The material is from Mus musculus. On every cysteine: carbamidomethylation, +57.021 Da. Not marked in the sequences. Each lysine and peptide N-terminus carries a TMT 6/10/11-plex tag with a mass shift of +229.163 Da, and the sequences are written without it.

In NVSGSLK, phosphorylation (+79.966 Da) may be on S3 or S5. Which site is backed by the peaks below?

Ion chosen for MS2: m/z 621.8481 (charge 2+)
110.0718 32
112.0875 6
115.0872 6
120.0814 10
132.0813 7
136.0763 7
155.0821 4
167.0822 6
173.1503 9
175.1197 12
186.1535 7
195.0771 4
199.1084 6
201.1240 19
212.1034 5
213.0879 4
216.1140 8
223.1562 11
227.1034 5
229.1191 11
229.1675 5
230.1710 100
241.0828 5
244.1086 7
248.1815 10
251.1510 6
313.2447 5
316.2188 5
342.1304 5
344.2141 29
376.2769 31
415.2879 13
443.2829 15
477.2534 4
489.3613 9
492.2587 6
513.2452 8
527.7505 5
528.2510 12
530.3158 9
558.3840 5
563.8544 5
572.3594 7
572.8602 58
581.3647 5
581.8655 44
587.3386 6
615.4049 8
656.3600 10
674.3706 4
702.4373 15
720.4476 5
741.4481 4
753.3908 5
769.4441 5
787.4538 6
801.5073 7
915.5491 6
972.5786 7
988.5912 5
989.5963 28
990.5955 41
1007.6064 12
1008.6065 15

The location is S5: NVSGS[+79.9663]LK. With the modification on S5 there is a fit to b3 at 530.3158 and b4 at 587.3386; with it on S3 there is not.

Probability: 99%
Annotated peaks: 376.2769 y1, 489.3613 y2, 656.3600 y3, 344.2141 b1, 443.2829 b2, 530.3158 b3, 587.3386 b4, 558.3840 y3-H3PO4, 615.4049 y4-H3PO4, 702.4373 y5-H3PO4, 801.5073 y6-H3PO4, 769.4441 b6-H3PO4, 316.2188 a1, 415.2879 a2, 572.8602 precursor-H3PO4²⁺, 230.1710 cleaved tag